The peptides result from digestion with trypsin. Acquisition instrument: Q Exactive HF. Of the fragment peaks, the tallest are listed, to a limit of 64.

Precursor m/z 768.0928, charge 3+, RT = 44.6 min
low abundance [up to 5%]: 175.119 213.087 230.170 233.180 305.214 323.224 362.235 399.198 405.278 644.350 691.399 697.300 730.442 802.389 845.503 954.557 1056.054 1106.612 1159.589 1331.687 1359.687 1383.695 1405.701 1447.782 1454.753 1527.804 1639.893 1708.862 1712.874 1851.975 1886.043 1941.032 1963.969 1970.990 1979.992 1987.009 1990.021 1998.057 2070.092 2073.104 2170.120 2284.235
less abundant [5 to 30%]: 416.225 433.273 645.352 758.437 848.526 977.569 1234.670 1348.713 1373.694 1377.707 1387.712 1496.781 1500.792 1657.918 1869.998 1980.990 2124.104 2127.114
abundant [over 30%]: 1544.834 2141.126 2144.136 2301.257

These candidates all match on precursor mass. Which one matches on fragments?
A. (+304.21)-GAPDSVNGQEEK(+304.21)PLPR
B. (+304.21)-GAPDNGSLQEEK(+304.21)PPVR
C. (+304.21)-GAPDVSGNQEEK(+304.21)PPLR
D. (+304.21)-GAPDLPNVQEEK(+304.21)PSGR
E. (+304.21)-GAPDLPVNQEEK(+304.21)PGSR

E, i.e. (+304.21)-GAPDLPVNQEEK(+304.21)PGSR.

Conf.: almost certain
Ion assignments: y1 175.119, cleaved tag 305.214, b1 362.235, y4-NH3 399.198, a2 405.278, y4 416.225, b2 433.273, b4 645.352, internal EEK(+304.21) 691.399, a5 730.442, b5 758.437, y5 848.526, b7 954.557, y6 977.569, y7 1106.612, y8 1234.670, y9-NH3 1331.687, y9 1348.713, y10 1447.782, b11 1454.753, y11-NH3 1527.804, y11 1544.834, y12-H2O 1639.893, y12 1657.918, y14-H2O 1851.975, y14 1869.998, y15 1941.032